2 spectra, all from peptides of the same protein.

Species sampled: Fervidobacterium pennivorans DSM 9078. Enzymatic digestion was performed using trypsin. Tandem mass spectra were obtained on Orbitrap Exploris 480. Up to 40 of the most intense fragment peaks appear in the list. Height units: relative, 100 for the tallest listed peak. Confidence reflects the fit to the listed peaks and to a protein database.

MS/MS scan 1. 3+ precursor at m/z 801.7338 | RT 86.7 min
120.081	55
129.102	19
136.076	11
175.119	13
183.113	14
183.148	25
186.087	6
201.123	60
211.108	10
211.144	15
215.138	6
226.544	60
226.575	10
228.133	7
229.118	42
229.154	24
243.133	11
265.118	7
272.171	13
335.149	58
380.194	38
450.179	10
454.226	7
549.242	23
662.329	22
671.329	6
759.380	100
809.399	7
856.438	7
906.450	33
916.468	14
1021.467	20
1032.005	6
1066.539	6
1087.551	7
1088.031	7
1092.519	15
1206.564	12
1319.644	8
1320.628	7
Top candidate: EVIEENLKELNADFPIVDC[Carbamidomethyl]R
How sure: 99%
Labelled peaks:
ion	m/z
immonium F	120.081
y1	175.119
int(PI-CO)	183.148
int(NA)	186.087
a2	201.123
b2-H2O	211.108
int(PI)	211.144
int(IE-CO)	215.138
int(NL)	228.133
b2	229.118
int(IE)	243.133
y2	335.149
y6++	380.194
y3	450.179
y4	549.242
y5	662.329
y6	759.380
b7-H2O	809.399
y7	906.450
y8	1021.467
b9-H2O	1066.539
y18++	1088.031
y9	1092.519
y10	1206.564
y11	1319.644

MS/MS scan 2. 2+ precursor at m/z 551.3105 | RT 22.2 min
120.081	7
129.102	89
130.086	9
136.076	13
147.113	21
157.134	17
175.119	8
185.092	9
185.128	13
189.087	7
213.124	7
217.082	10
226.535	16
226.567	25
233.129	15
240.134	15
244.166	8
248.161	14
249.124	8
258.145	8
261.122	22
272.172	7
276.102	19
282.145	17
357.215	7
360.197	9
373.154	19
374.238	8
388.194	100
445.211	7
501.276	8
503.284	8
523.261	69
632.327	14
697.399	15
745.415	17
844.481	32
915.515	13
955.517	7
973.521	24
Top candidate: KEVIEENLK
How sure: 99%
Labelled peaks:
ion	m/z
y1-H2O	129.102
y1-NH3	130.086
y1	147.113
b2-H2O	240.134
b2	258.145
b3	357.215
y3	374.238
y4	503.284
y5	632.327
y6	745.415
y7	844.481
b8	955.517
y8	973.521

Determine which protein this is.
Phosphotransacetylase (Ferpe_2063, H9UF16).

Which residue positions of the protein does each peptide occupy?
KEVIEENLK (49-57), EVIEENLKELNADFPIVDCR (50-69).

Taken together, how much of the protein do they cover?
The sequence coverage is 21 of 293 residues, equal to 7%.